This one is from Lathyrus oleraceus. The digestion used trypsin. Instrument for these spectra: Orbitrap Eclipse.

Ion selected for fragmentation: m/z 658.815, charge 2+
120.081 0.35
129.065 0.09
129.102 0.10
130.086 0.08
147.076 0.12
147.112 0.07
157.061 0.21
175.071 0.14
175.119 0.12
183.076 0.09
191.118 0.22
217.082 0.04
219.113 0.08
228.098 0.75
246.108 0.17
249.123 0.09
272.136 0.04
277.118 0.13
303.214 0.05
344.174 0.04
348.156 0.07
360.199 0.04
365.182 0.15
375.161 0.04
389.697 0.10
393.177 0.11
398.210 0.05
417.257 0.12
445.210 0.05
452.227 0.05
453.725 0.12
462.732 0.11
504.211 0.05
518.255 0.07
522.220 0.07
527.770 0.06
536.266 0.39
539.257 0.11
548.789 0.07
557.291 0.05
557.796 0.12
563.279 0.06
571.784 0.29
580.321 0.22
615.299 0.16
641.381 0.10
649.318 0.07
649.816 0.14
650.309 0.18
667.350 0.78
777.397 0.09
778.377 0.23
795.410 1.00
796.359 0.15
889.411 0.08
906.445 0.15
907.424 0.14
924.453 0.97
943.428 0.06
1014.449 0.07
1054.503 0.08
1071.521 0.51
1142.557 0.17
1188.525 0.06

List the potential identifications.
SSAFEQSYNRK
Confidence in the match: 99%

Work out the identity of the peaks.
[(120.08, "immonium F"), (129.10, "y1-H2O"), (130.09, "y1-NH3"), (147.08, "a2"), (147.11, "y1"), (157.06, "b2-H2O"), (175.07, "b2"), (191.12, "internal AF-CO"), (219.11, "internal AF"), (228.10, "b3-H2O"), (246.11, "b3"), (249.12, "internal FE-CO"), (277.12, "internal FE"), (303.21, "y2"), (348.16, "internal AFE"), (365.18, "a4"), (389.70, "y6-NH3++"), (393.18, "b4"), (398.21, "y6++"), (417.26, "y3"), (453.73, "y7-H2O++"), (462.73, "y7++"), (504.21, "b5-H2O"), (522.22, "b5"), (536.27, "y8++"), (571.78, "y9++"), (580.32, "y4"), (615.30, "y10++"), (649.82, "precursor-H2O++"), (667.35, "y5"), (777.40, "y6-H2O"), (795.41, "y6"), (906.45, "y7-H2O"), (907.42, "y7-NH3"), (924.45, "y7"), (1054.50, "y8-NH3"), (1071.52, "y8"), (1142.56, "y9")]

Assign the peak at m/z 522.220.
You are looking at b5 at m/z 522.220, which corresponds to the first 5 residues (SSAFE), charge 1+.

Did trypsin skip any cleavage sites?
Yes: after R10 (1 in all).